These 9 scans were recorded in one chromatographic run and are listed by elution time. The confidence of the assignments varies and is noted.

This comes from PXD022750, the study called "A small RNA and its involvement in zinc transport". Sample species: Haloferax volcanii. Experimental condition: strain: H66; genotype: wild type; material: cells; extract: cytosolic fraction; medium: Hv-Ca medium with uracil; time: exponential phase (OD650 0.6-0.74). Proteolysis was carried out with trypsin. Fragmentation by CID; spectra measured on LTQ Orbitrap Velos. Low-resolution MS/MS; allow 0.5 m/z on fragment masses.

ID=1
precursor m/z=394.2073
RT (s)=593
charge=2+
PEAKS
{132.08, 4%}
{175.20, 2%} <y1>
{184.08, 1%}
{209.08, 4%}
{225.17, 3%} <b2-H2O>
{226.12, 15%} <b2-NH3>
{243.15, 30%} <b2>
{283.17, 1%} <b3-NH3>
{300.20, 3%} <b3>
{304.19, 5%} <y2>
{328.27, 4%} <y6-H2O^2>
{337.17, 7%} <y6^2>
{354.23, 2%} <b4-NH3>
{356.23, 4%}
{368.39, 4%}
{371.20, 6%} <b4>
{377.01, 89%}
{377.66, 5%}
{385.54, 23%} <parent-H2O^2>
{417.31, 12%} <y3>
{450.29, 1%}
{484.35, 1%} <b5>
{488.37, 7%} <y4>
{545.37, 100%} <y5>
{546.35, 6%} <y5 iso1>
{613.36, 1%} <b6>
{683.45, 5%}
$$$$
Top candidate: NQGAIER (99%)
Calculated mass: 786.3984 Da | Neutral mass: 786.400 Da

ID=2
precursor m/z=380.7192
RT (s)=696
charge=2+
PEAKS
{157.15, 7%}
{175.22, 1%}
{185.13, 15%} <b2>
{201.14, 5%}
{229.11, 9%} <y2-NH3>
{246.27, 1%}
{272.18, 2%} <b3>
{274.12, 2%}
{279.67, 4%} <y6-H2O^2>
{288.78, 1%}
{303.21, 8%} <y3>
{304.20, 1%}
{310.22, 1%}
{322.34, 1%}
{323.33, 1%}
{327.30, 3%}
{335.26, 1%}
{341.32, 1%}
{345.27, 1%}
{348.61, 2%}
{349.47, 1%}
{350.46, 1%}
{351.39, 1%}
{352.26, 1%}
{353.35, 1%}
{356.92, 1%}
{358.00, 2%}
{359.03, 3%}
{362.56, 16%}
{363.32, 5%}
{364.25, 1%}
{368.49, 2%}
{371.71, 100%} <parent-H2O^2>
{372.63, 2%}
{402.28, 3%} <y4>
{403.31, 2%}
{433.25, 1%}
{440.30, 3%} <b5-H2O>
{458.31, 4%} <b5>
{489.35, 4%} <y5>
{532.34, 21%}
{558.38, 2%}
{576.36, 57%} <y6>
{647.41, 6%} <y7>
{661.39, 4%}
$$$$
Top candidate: IASSVGAR (99%)
Calculated mass: 759.4239 Da | Neutral mass: 759.424 Da

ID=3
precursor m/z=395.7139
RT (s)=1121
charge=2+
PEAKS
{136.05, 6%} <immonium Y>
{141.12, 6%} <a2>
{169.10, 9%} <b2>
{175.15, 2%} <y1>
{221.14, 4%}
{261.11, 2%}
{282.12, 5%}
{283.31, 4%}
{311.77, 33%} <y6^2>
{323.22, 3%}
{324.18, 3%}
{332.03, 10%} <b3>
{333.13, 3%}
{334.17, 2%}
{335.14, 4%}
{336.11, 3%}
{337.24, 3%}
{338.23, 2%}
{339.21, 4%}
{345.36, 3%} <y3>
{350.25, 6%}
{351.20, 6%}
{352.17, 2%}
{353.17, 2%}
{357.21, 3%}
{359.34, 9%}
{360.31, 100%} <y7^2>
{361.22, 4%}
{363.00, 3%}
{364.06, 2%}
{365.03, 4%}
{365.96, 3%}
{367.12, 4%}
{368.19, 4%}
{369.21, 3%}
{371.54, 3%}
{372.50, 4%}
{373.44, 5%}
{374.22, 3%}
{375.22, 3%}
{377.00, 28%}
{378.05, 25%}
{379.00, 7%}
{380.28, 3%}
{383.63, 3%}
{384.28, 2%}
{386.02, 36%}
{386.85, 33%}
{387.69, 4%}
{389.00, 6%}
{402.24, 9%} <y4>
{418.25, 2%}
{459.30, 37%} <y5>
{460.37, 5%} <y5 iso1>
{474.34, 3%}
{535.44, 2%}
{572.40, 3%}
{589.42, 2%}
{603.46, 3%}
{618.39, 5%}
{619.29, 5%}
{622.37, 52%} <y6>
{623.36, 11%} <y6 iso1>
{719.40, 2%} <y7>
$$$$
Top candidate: APYGGGIR (99%)
Calculated mass: 789.4133 Da | Neutral mass: 789.413 Da

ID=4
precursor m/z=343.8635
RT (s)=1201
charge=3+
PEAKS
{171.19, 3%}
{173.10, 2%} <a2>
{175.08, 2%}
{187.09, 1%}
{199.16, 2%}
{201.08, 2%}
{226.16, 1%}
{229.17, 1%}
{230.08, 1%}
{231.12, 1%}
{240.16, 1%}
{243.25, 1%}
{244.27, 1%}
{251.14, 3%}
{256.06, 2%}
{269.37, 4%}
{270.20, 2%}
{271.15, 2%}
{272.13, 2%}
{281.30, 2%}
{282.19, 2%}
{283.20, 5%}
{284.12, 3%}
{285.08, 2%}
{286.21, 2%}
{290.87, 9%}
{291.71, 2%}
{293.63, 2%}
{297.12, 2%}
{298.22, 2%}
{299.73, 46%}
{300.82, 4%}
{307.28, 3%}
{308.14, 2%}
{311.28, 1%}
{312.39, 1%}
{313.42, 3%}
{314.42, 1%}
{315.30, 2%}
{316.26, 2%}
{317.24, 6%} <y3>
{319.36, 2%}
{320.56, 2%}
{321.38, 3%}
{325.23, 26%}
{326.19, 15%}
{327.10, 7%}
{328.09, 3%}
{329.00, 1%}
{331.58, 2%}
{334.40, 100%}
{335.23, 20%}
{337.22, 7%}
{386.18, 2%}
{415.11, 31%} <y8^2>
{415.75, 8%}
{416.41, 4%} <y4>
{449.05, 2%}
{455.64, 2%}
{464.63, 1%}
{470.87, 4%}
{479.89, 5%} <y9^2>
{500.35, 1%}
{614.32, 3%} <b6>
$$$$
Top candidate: AEKPGMVIGK (90%)
Calculated mass: 1028.5689 Da | Neutral mass: 1028.569 Da

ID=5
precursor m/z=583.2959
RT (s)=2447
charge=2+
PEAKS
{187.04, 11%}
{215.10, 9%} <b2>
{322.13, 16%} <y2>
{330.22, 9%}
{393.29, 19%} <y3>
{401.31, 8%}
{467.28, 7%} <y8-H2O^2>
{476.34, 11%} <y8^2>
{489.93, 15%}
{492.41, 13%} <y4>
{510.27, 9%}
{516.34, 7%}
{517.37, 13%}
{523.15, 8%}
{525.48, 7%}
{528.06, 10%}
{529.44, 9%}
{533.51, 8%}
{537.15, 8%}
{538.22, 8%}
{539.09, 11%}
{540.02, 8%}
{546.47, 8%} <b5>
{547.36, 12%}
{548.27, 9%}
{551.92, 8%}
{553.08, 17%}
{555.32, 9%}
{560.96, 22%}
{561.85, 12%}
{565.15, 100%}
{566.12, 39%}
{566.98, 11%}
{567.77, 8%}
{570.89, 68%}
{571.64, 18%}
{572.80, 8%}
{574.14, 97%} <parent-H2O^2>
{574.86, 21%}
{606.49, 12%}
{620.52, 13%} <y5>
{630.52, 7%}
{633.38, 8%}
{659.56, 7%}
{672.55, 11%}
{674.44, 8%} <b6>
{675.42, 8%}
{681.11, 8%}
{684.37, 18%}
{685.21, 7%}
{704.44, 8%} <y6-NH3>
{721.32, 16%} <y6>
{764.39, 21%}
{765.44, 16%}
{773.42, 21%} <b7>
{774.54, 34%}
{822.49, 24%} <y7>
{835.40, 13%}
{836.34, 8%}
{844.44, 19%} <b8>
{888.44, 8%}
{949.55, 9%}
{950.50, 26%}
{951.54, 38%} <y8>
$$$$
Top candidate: DVETTQVAFR (99%)
Calculated mass: 1164.5775 Da | Neutral mass: 1164.577 Da

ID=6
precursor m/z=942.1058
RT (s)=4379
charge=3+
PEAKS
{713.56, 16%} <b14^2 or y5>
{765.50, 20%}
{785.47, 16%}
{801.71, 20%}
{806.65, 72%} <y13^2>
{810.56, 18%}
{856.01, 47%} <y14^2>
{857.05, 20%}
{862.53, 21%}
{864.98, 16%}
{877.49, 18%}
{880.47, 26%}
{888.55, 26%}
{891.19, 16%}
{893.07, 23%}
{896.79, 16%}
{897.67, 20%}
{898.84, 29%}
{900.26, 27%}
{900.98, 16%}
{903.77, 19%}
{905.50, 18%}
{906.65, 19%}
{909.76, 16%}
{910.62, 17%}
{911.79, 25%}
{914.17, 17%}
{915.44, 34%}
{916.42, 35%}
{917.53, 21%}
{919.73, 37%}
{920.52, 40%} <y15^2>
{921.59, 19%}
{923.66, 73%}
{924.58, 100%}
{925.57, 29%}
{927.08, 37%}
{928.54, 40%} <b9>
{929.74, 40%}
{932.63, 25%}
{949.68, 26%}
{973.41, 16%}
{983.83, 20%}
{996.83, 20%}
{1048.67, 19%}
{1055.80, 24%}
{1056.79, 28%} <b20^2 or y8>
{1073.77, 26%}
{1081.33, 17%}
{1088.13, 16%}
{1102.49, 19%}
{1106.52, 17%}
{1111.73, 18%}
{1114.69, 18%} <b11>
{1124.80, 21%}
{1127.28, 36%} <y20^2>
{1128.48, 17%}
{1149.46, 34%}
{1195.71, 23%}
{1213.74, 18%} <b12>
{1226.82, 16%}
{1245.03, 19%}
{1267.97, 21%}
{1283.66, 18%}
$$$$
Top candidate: VLDEDGTVVGEVPDIDDETLVEM(+15.99)YR (90%)
Calculated mass: 2823.3008 Da | Neutral mass: 2823.296 Da

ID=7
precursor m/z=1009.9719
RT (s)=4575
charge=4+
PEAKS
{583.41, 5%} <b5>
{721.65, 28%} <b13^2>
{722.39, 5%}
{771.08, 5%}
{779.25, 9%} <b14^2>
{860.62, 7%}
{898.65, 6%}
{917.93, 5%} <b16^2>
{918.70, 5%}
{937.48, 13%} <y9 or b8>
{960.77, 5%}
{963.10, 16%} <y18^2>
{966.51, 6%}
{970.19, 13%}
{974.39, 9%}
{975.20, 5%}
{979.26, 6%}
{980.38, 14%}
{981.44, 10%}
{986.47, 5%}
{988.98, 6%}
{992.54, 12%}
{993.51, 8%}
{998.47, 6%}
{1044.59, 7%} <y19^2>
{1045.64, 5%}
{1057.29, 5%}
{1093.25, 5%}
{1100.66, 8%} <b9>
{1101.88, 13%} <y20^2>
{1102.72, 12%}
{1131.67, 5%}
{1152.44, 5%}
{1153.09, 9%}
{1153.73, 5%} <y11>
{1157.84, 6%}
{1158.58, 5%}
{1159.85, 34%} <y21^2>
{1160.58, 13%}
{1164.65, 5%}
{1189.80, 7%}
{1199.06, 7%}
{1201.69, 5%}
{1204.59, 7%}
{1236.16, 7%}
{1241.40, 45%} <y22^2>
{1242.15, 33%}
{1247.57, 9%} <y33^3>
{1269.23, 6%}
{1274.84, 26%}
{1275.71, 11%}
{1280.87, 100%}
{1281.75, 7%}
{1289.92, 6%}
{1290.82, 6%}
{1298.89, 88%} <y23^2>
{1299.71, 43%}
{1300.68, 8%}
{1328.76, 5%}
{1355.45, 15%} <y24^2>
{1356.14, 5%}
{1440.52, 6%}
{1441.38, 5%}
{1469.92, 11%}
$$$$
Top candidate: VVVERPEQYGGNLDYDDYETLEADLESGELHPADAK (90%)
Calculated mass: 4035.8498 Da | Neutral mass: 4035.858 Da

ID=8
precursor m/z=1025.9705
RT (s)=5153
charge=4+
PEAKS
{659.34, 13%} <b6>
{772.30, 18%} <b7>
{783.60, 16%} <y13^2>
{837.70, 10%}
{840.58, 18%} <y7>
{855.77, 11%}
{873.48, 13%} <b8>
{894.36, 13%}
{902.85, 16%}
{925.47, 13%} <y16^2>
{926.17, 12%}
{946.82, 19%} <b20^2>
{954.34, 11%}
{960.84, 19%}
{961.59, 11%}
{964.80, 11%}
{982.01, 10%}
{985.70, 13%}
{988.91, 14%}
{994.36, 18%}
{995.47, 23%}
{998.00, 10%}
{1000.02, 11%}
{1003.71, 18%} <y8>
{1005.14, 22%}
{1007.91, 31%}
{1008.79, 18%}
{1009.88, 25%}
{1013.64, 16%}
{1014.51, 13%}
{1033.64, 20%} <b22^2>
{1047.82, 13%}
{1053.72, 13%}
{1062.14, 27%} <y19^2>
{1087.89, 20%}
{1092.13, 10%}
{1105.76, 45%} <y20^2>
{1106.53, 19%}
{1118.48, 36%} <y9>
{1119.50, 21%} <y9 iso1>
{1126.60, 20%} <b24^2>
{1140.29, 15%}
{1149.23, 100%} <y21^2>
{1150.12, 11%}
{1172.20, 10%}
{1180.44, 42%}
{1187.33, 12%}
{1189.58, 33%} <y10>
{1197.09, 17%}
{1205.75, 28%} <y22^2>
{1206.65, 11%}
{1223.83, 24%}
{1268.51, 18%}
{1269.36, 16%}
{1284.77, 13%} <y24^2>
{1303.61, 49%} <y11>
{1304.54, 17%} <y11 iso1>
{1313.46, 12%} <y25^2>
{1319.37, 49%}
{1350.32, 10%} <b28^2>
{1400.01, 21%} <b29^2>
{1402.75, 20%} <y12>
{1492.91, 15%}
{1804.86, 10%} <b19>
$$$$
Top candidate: ITDSEILTSSGGDVTGSAISSSDAGNLYVNADYNYESAEK (90%)
Calculated mass: 4099.8506 Da | Neutral mass: 4099.853 Da

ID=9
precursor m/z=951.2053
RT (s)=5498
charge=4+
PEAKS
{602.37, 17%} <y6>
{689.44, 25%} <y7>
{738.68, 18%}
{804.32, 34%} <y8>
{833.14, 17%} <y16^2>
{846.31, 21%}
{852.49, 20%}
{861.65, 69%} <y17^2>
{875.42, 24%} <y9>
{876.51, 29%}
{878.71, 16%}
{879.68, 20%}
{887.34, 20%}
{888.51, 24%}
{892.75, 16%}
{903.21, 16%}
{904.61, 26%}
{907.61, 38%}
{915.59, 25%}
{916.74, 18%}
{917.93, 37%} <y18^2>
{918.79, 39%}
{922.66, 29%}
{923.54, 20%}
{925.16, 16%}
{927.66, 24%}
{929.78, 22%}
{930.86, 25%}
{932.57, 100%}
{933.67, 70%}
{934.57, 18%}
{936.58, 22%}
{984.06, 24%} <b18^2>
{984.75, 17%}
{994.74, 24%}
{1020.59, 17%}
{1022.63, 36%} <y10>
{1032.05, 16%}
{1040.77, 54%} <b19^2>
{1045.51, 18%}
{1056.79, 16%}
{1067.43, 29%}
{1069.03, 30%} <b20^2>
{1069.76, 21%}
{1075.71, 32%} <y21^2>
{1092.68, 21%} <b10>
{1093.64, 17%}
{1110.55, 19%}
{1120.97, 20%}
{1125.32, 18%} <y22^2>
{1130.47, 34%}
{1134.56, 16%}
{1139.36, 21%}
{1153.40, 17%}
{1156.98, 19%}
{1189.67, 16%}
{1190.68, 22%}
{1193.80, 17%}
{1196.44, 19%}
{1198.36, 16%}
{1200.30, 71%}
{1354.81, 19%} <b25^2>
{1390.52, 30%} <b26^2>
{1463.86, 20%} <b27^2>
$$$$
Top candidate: DVFGNVEAFLDSEEVSDLIGSELELAFADSPSDVGK via the M+1 peak (75%); DVFGDVEAFLDSEEVSDLIGSELELAFADSPSDVGK (15%)
Neutral mass: 3800.792 Da (M+1 peak)